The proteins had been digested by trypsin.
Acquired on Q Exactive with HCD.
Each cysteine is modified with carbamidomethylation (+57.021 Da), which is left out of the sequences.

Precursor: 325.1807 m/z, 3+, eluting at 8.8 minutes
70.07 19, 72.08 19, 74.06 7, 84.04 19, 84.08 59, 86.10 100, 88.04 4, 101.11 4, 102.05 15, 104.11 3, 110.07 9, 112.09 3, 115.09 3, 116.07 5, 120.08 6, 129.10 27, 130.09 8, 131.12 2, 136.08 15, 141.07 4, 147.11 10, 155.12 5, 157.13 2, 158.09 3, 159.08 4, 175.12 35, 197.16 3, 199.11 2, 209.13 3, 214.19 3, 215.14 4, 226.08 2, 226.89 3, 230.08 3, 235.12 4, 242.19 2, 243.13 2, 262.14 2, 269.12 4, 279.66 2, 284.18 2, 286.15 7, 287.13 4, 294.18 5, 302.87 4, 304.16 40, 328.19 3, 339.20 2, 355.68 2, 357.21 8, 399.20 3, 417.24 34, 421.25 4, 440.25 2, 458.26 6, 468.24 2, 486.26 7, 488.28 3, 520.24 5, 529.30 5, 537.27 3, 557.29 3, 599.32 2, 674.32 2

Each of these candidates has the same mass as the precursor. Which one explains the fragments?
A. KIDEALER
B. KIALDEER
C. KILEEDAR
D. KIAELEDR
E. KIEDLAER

Pick A, KIDEALER. Per candidate, the matched b and y ions number 9 for A, 3 for B, 2 for C, 2 for D and 5 for E.

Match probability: 0.99
Peak labels: L/I immonium (86.10), K-NH3 immonium (84.08), y2 (304.16), y1 (175.12), y3 (417.24), E-H2O immonium (84.04), E immonium (102.05), b3 (357.21), y2-H2O (286.15), b4 (486.26), a4 (458.26), a5 (529.30), a1 (101.11), D immonium (88.04), y2-NH3 (287.13), internal LE-CO (215.14), b4-NH3(2+) (235.12), y4 (488.28), a2 (214.19), y1-NH3 (158.09), y3(2+) (209.13), b5 (557.29), R-NH3 immonium (112.09), internal LE (243.13), b4-H2O (468.24), b3-H2O (339.20), b2 (242.19), y5-H2O (599.32)